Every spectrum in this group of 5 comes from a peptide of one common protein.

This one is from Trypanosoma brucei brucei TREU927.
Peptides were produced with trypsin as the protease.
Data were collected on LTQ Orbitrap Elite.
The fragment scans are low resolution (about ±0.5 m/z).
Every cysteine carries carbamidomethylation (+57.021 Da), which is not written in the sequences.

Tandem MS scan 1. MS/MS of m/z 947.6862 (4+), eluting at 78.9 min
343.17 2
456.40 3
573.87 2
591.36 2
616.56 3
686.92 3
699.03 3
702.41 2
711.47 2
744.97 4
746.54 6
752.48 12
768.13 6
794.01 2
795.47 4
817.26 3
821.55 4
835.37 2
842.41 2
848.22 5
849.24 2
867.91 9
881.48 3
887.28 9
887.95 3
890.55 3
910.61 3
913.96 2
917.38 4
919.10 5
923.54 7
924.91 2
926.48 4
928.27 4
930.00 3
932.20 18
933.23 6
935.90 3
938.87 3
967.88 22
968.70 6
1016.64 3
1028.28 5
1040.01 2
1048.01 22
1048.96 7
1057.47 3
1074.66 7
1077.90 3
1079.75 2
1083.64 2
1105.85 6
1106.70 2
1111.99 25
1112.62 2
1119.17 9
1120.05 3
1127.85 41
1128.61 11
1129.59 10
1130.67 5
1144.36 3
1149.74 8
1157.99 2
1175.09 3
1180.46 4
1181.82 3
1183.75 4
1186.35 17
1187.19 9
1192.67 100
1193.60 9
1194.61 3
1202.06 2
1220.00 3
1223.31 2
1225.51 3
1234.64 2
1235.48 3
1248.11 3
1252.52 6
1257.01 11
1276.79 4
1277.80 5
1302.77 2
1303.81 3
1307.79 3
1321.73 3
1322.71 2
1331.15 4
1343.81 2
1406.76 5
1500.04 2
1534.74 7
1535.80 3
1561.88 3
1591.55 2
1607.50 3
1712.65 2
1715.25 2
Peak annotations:
  343.17 b3
  456.40 b4
  591.36 y6
  752.48 y20^3+
  867.91 y16^2+
  887.28 y23^3+
  932.20 y17^2+
  967.88 y18^2+
  1016.64 b8
  1074.66 y10
  1111.99 y28^3+
  1127.85 y20^2+
  1186.35 y30-H2O^3+
  1257.01 y22^2+
  1276.79 b10
  1534.74 b12
  1535.80 b12 13C
Peptide: NVEIPHYYLFEECCAENMMALVQQLNSKGDGK
Confidence in the match: 99%

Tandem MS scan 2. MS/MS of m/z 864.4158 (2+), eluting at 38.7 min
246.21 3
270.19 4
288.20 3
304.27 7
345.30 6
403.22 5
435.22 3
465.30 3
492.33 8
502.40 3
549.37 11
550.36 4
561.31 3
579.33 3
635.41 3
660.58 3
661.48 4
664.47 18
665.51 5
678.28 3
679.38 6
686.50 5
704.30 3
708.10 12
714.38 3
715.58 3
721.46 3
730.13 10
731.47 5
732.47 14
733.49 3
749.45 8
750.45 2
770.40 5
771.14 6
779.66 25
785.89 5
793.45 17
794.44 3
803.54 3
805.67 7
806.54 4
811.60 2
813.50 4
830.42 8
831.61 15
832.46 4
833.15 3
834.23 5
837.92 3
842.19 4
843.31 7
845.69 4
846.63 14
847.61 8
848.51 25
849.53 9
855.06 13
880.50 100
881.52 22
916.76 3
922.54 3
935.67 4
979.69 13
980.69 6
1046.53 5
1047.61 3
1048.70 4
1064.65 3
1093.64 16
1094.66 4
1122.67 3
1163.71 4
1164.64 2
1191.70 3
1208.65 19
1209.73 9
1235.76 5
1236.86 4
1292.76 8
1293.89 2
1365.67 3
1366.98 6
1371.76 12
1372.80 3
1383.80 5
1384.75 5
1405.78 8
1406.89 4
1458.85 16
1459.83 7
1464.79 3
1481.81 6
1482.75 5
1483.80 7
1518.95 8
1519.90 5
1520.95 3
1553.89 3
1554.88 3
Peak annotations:
  246.21 y2
  270.19 b3
  345.30 y3
  502.40 b5-H2O
  549.37 y5
  550.36 y5 13C
  635.41 b6
  664.47 y6
  665.51 y6 13C
  721.46 a7
  730.13 y13^2+
  731.47 b7-H2O
  732.47 b7-NH3
  733.49 b7-NH3 13C
  749.45 b7
  750.45 b7 13C
  779.66 y14^2+
  793.45 y7
  794.44 y7 13C
  830.42 b8-H2O
  831.61 b8-NH3
  832.46 b8-NH3 13C
  848.51 b8
  849.53 b8 13C
  880.50 y8
  881.52 y8 13C
  935.67 b9
  979.69 y9
  980.69 y9 13C
  1046.53 b10-H2O
  1064.65 b10
  1093.64 y10
  1094.66 y10 13C
  1191.70 y11-NH3
  1208.65 y11
  1209.73 y11 13C
  1365.67 b13-H2O
  1371.76 y12
  1372.80 y12 13C
  1383.80 b13
  1384.75 b13 13C
  1458.85 y13
  1459.83 y13 13C
  1464.79 b14-H2O
  1553.89 b15
  1554.88 b15 13C
Peptide: AVVSYDNVSEDGFVAR
Confidence in the match: 99%

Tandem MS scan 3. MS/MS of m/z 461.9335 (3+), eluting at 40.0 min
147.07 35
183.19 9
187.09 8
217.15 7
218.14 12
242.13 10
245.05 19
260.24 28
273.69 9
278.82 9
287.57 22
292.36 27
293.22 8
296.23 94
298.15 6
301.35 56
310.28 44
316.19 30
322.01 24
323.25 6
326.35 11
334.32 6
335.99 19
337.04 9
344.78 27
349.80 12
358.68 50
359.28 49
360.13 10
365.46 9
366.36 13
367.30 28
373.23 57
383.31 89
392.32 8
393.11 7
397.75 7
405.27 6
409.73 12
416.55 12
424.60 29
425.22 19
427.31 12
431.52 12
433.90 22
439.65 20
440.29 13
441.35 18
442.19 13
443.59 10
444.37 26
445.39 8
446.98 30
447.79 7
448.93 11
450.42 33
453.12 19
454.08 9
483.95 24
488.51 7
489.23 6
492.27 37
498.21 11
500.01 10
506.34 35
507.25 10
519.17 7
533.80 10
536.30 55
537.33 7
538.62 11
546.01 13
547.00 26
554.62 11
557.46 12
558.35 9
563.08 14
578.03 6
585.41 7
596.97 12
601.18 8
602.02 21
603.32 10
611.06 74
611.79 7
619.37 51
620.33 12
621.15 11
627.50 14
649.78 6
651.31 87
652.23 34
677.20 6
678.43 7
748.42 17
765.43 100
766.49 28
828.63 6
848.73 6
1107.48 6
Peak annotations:
  147.07 y1
  187.09 y3^2+
  242.13 y2-H2O
  260.24 y2
  301.35 b5-H2O^2+
  310.28 b5^2+
  326.35 y5^2+
  367.30 b6^2+
  373.23 y3
  383.31 y6^2+
  405.27 b3
  425.22 b7^2+
  439.65 y7^2+
  489.23 b4-NH3
  506.34 b4 or b8^2+
  536.30 y4
  537.33 y4 13C
  547.00 y9^2+
  563.08 b9^2+
  611.06 y10^2+
  619.37 b5 or b10^2+
  651.31 y5
  652.23 y5 13C
  748.42 y6-NH3
  765.43 y6
  766.49 y6 13C
Peptide: YKITLNDYIIK
Confidence in the match: 99%

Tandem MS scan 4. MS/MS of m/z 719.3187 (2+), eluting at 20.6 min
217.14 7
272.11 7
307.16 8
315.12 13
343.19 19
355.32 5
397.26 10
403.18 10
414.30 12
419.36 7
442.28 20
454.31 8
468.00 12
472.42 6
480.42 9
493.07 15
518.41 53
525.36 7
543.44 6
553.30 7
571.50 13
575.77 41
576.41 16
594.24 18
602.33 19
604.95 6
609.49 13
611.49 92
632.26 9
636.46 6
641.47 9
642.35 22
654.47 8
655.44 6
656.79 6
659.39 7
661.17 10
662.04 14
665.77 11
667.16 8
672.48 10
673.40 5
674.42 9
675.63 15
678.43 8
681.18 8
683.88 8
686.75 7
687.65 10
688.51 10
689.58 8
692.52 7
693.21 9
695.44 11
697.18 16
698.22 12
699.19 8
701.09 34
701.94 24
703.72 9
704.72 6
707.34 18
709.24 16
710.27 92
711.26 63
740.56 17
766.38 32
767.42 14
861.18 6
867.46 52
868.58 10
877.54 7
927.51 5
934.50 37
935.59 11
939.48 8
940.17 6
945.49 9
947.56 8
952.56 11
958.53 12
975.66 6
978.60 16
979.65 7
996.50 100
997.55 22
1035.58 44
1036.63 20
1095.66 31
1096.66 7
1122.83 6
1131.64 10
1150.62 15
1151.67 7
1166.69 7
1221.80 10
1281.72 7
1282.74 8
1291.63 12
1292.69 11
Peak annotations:
  272.11 b3
  307.16 y2
  343.19 b4
  414.30 a5
  442.28 b5
  553.30 b6-H2O
  594.24 y4
  641.47 y11^2+
  672.48 b7
  673.40 b7 13C
  709.24 y5
  710.27 prec-H2O^2+
  766.38 y6
  767.42 y6 13C
  867.46 y7
  868.58 y7 13C
  927.51 b10-H2O
  945.49 b10
  996.50 y8
  997.55 y8 13C
  1095.66 y9
  1096.66 y9 13C
  1131.64 b11
  1166.69 y10
  1281.72 y11
  1291.63 b12
  1292.69 b12 13C
Peptide: VGDAVETGDTWCK
Confidence in the match: 99%

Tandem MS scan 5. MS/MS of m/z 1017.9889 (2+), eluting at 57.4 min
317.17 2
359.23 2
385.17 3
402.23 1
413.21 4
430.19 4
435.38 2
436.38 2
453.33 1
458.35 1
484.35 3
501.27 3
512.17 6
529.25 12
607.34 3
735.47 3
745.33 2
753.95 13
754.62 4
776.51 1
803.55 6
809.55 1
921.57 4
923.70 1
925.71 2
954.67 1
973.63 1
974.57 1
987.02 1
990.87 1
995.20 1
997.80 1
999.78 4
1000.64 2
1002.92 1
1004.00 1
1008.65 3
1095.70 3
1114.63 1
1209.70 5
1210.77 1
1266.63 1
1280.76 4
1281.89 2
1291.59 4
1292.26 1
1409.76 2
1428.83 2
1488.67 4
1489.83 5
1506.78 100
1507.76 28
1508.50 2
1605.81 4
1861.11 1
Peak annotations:
  317.17 b3
  413.21 b4-NH3
  430.19 b4
  435.38 y3
  501.27 a5
  512.17 b5-NH3
  529.25 b5
  607.34 y5
  735.47 y6
  753.95 y13^2+
  803.55 y14^2+
  921.57 y7
  1008.65 y8
  1095.70 y9
  1114.63 b11
  1209.70 y10
  1210.77 y10 13C
  1280.76 y11
  1281.89 y11 13C
  1488.67 y13-H2O
  1489.83 y13-NH3
  1506.78 y13
  1507.76 y13 13C
  1605.81 y14
Peptide: ANMLVPEANSSWQGDFIR
Confidence in the match: 99%

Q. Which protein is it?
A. Dihydrolipoamide acetyltransferase component of pyruvate dehydrogenase complex (Tb10.6k15.3080, Q38AK7).

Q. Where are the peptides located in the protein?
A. VGDAVETGDTWCK (45-57), AVVSYDNVSEDGFVAR (63-78), NVEIPHYYLFEECCAENMMALVQQLNSKGDGK (238-269), YKITLNDYIIK (270-280), ANMLVPEANSSWQGDFIR (285-302).

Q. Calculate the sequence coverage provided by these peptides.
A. The sequence coverage is 90 of 451 residues, equal to 20%.